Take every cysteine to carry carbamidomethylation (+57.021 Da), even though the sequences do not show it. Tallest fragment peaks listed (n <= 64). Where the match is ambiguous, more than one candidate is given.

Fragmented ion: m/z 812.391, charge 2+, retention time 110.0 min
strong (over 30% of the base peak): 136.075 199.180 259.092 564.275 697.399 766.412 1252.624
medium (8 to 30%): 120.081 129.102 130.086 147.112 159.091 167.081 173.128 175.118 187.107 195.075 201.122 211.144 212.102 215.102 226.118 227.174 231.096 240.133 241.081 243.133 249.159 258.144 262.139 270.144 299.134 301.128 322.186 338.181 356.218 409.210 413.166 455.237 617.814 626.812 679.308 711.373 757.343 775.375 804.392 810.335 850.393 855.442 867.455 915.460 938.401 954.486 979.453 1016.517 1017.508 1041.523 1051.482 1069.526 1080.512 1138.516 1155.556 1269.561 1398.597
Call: EELPNSSTPFLFDK (0.90)
Molecular formula: C74H110N16O25 | Calculated mass: 1622.7828 Da | Cleavages seen: 10 of 13 | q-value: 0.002 | Protein: Neurobeachin (Nbea, Q9EPN1) | Species: Mus musculus | Neutral mass: 1622.767 Da
Fragment annotation: {"259.092": "b2", "766.412": "y6", "1252.624": "y11", "120.081": "Imm-F", "626.812": "y11^2", "231.096": "a2", "938.401": "b9-17", "129.102": "y1-18", "147.112": "y1", "241.081": "b2-18", "1155.556": "y10", "409.210": "y3", "1041.523": "y9", "262.139": "y2", "130.086": "y1-17", "299.134": "int. PNS", "954.486": "y8", "867.455": "y7", "757.343": "b7", "617.814": "y11-18^2"}

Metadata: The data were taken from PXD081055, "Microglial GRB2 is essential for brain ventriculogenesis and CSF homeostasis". Species of origin: Mus musculus. The sample: material: whole brain; genotype: wild type (Grb2 fl/fl control). Proteins were digested with trypsin. Mass spectrometer Q Exactive Plus, fragmentation HCD.